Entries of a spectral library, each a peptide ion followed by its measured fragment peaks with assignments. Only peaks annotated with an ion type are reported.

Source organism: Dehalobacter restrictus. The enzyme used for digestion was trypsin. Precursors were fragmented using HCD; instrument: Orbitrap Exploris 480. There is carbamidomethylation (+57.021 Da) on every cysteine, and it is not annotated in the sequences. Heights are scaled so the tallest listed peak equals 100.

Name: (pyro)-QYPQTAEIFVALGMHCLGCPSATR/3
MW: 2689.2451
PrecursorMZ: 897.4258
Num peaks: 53
110.07 14 immonium H
120.08 9 immonium F
175.12 11 y1
198.12 18 int(PQ-CO)
201.09 6 int(AE)
226.12 100 int(PQ)
242.15 5 int(ALG)
243.13 8 int(EI)
247.11 9 a2
247.14 5 int(FV)
261.16 6 int(IF)
302.13 12 int(TAE)
309.16 40 int(PQT-H2O)
314.17 10 int(AEI)
318.18 7 int(FVA)
327.17 39 int(PQT)
372.16 10 b3
389.18 9 int(YPQ)
390.20 6 int(EIF)
398.20 9 int(PQTA)
431.26 5 int(IFVA)
500.21 9 b4
527.25 23 int(PQTAE)
531.29 35 y5
579.76 24 y10++
583.25 22 b5-H2O
601.26 13 b5
640.33 6 int(PQTAEI)
654.29 16 b6-H2O
673.79 16 y12++
691.32 10 y6
730.33 18 y13++
748.34 42 y7
765.85 31 y14++
806.06 9 y22+++
806.39 16 y22+++ isotope
815.39 21 y15++
861.42 28 y8
888.92 45 y16++
945.46 25 y17++
1009.98 25 y18++
1021.45 49 y9
1045.50 30 y19++
1096.03 37 y20++
1151.54 10 y21-NH3++
1158.51 44 y10
1160.06 6 y21++
1289.55 14 y11
1346.58 60 y12
1459.66 22 y13
1530.70 31 y14
1629.77 9 y15
1776.83 5 y16
How sure: 99%